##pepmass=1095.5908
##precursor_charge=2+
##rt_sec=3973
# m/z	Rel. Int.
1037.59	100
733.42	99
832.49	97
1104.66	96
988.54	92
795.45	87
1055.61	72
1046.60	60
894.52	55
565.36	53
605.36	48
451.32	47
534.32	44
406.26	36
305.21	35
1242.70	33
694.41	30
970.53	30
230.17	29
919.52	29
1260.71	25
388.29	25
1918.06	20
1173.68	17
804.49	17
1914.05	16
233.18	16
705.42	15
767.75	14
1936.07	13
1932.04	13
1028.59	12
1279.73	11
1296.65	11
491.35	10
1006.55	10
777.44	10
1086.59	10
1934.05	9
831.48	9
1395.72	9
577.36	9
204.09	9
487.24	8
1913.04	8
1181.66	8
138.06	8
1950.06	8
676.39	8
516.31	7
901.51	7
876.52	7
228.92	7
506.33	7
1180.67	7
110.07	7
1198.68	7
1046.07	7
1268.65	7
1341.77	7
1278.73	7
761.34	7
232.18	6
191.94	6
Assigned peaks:
m/z 305.21: cleaved tag
m/z 406.26: b1
m/z 451.32: y1
m/z 506.33: a2
m/z 516.31: b2-H2O
m/z 534.32: b2
m/z 565.36: y2
m/z 577.36: a3
m/z 605.36: b3
m/z 676.39: y3-H2O
m/z 694.41: y3
m/z 705.42: a4
m/z 733.42: b4
m/z 777.44: y4-H2O
m/z 795.45: y4
m/z 804.49: a5
m/z 832.49: b5
m/z 876.52: y5-H2O
m/z 894.52: y5
m/z 901.51: b6-H2O
m/z 919.52: b6
m/z 988.54: b7-H3PO4
m/z 1046.60: parent-H3PO4^2+
m/z 1086.59: parent-H2O^2+
m/z 1104.66: y7
m/z 1173.68: y8-H3PO4
m/z 1198.68: b9-H3PO4
m/z 1260.71: y9-H3PO4
m/z 1296.65: b9
m/z 1395.72: b10
Candidate peptides:
* (+304.21)-TQAQVSS(+79.97)PIVTENK(+304.21) | firm
PTMs: a TMTpro tag on the N-terminus, phosphorylation on S7 and a TMTpro tag on K14 | Calculated monoisotopic mass: 2189.1590 Da | Error: +3.7 ppm | Bond coverage: 12 of 13 | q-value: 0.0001 | Protein match: Rho GTPase-activating protein 32 (Arhgap32, Q811P8) | Measured neutral mass: 2189.167 Da | Order taken from the database: P8-I9

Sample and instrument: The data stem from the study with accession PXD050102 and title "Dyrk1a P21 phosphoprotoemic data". The sample was prepared from Mus musculus. Recorded for this sample: material: whole brain; time: postnatal day 21; extract: phosphopeptide immunoaffinity enrichment. Digested with trypsin. These are HCD spectra acquired on Orbitrap Fusion.